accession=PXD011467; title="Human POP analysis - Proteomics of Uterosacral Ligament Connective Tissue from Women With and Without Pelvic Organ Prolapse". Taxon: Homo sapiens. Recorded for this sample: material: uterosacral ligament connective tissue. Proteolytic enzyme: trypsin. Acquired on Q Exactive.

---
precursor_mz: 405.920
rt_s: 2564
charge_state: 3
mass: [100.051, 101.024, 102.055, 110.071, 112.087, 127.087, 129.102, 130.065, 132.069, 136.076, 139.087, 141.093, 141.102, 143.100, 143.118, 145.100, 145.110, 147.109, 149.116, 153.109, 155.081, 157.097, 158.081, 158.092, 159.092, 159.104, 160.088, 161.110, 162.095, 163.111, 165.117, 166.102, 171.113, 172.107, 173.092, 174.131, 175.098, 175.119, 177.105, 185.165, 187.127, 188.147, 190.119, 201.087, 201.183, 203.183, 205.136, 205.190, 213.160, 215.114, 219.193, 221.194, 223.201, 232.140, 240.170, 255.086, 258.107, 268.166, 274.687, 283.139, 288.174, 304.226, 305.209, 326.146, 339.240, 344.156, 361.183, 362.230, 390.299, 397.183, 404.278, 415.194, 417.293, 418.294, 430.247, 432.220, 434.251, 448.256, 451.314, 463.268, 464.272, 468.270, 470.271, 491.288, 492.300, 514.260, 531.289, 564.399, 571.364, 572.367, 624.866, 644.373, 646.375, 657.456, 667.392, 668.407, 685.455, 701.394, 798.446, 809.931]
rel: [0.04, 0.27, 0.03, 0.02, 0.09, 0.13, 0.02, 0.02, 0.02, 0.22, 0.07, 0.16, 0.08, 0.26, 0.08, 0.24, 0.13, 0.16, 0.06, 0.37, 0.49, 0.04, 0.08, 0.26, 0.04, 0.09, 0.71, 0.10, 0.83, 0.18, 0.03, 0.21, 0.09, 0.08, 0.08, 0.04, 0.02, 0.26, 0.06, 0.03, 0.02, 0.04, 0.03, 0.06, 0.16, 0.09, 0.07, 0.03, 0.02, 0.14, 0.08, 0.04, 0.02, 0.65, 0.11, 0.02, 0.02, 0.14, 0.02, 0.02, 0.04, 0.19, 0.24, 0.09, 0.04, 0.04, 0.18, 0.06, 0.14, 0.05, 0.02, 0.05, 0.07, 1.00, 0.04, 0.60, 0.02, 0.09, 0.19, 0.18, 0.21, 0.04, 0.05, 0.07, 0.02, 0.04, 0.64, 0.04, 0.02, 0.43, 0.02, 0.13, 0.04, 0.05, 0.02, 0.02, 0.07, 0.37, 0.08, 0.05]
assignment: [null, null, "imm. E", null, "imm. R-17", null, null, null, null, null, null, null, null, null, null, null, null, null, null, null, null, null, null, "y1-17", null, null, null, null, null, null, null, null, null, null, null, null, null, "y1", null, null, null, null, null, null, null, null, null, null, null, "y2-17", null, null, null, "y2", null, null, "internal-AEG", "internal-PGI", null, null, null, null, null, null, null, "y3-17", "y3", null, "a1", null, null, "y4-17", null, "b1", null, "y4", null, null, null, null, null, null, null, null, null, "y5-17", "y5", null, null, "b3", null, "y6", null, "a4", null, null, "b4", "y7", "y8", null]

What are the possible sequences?
[iTRAQ8plex]-LPGIVAEGR (0.90)

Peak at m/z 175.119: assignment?
Identity of m/z 175.119: y1 - the last residue (R), charge 1+.

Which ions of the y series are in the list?
y1, y2, y3, y4, y5, y6, y7 and y8.

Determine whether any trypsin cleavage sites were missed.
No, none.

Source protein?
Antithrombin-III (SERPINC1, P01008), residues 383 to 391 (other genes whose proteins hold it: 1).